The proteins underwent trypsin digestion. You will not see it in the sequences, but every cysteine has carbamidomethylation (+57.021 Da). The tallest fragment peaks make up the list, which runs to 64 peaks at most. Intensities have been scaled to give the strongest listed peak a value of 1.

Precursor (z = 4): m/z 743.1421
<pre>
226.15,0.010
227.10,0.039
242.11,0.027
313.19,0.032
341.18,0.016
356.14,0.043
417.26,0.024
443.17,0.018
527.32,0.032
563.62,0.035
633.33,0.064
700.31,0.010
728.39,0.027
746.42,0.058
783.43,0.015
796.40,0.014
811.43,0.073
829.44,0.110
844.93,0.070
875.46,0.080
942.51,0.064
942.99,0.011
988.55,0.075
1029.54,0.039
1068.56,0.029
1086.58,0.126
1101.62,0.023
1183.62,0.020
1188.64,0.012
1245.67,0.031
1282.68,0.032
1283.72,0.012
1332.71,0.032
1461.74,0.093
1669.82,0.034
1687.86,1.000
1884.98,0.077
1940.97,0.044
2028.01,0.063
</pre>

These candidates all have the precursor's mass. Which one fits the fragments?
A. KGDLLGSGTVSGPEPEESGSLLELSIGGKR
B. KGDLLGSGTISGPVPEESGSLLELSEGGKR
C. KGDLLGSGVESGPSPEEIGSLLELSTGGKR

The answer is B, KGDLLGSGTISGPVPEESGSLLELSEGGKR. Matches (b and y ions) = 5 for A, 21 for B and 3 for C.

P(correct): 0.99
What each peak is: 1687.86 [y16], 1086.58 [b12], 829.44 [b9], 1461.74 [y14], 875.46 [y8], 988.55 [y9], 811.43 [b9-H2O], 942.51 [y18 2+], 633.33 [y6], 2028.01 [y20], 746.42 [y7], 1940.97 [y19], 356.14 [internal-PEE], 1029.54 [b11], 227.10 [internal-PE], 1669.82 [y16-H2O], 527.32 [b5], 1332.71 [y13], 1282.68 [b14], 1245.67 [y12], 1068.56 [b12-H2O], 728.39 [b8], 242.11 [internal-SGP], 417.26 [y4], 1101.62 [y10], 1183.62 [b13], 443.17 [internal-PEES], 341.18 [internal-SGPV], 1188.64 [y11]